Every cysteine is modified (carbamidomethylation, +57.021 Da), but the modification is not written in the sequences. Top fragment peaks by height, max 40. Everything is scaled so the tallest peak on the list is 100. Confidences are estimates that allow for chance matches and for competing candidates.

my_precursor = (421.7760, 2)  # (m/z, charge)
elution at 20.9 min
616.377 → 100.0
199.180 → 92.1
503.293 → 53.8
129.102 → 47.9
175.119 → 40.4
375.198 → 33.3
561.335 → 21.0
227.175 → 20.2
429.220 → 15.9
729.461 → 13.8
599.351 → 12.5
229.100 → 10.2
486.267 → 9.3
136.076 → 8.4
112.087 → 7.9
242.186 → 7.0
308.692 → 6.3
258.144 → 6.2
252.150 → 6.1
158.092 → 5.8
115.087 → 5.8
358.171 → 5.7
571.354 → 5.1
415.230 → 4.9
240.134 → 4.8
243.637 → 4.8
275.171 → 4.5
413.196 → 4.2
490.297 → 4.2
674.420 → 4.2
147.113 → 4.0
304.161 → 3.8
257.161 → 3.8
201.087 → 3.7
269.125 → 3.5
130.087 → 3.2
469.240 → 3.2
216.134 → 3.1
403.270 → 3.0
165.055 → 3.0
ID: LILKAER
P(correct): 0.99
Elemental formula: C38H71N11O10
Mass error: -1.3 ppm
Explained intensity: 71%
Bond coverage: 6 of 6
Neutral mass: 841.537 Da
Order not shown by the fragments: none
Marked peaks:
112.087,Imm-R-NH3
158.092,y1-NH3
175.119,y1
199.180,a2
201.087,int AE
227.175,b2
242.186,int LK
243.637,y4-NH3++
252.150,y4++
304.161,y2
308.692,y5++
358.171,y3-NH3
375.198,y3
486.267,y4-NH3
503.293,y4
599.351,y5-NH3
616.377,y5
729.461,y6

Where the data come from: Sample details: run type: standard. Acquired with HCD fragmentation. Sample: chemically synthesised peptides.